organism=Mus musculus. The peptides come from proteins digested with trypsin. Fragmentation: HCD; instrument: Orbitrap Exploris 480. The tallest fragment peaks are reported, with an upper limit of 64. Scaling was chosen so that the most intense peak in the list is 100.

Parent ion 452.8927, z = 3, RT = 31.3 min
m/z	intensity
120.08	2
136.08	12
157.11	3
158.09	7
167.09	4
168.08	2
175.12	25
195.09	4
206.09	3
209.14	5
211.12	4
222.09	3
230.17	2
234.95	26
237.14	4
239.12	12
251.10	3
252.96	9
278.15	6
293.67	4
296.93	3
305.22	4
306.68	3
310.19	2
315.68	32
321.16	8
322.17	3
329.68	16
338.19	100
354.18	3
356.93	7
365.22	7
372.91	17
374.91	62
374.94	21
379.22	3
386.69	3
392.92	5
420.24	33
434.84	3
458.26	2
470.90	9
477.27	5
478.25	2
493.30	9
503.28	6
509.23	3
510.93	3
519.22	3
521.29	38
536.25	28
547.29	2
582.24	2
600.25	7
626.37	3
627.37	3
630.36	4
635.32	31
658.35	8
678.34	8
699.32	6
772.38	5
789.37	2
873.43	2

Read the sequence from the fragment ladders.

Precursor m/z 452.8927 at 3+ works out to 1355.656 Da neutral mass.

y series (read from the C-terminus; start 19.018, water plus a proton):
y1 175.12: +156.10 = R
y2 338.19: +163.07 = Y
y4 600.25: +262.06 = a gap that may be D + M(+15.99) (this step gives no order)
y5 699.32: +99.07 = V
Final y -> MH+: 657.34 = a stretch of undetermined residues

b ladder, starting at 1.007 for a proton, read from the N-terminus:
b1 420.24: +419.23 = D with the terminal +304.21
b2 521.29: +101.05 = T
b3 658.35: +137.06 = H

Reading, N- to C-terminus: (+304.21)-DTHV<gap 262.06>YR (unresolved stretches are given as masses).

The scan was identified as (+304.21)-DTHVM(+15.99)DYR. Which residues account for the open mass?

M(+15.99)D weighs 262.062, for the gap of 262.06.
The whole peptide comes to 1355.646 Da, against 1355.656 measured.

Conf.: 99%
Fragment assignments: 136.08 (imm Y), 157.11 (y1-H2O), 158.09 (y1-NH3), 175.12 (y1), 209.14 (int(HV-CO)), 211.12 (int(TH-CO)), 237.14 (int(HV)), 239.12 (int(TH)), 305.22 (cleaved tag), 321.16 (y2-NH3), 329.68 (b3^2), 338.19 (y2), 379.22 (b4^2), 420.24 (b1), 493.30 (a2), 503.28 (b2-H2O), 521.29 (b2), 536.25 (y4-CH4SO), 582.24 (y4-H2O), 600.25 (y4), 630.36 (a3), 635.32 (y5-CH4SO), 658.35 (b3), 699.32 (y5), 772.38 (y6-CH4SO), 873.43 (y7-CH4SO)